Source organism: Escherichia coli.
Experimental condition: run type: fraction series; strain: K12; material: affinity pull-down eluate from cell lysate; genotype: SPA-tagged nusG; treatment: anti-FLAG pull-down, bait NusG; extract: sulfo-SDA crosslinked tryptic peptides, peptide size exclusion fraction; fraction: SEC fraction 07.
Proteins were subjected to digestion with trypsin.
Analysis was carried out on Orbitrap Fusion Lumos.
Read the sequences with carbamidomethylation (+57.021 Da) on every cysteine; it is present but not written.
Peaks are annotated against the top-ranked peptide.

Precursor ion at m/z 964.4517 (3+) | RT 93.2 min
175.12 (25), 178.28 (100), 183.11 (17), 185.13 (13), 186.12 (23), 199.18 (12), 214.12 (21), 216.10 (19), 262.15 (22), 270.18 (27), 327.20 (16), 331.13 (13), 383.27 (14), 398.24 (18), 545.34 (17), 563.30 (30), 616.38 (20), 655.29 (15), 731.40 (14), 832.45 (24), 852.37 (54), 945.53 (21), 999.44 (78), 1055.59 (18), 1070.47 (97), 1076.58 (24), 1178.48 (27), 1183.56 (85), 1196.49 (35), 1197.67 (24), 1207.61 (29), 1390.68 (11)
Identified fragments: 1070.47 (y9), 1183.56 (y10), 999.44 (y8), 852.37 (y7), 1196.49 (b11), 563.30 (y5), 1178.48 (b11-H2O), 175.12 (y1), 262.15 (y2), 216.10 (int(SQ)), 185.13 (int(LA))
Ranking:
* EGEGYTTDETLLASQILAFCEGMLSR [very likely]
Precursor error: -1.1 ppm | Share of listed intensity explained: 50% | Backbone bonds with an ion: 8 of 25 | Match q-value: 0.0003 | From protein: Nucleoid occlusion factor SlmA (slmA, Q8X580) | Location: 147-172 | Species: Escherichia coli | Neutral mass: 2890.333 Da | Stretches of unproven order: E1-L11, L12-I16, C20-E21, G22-L24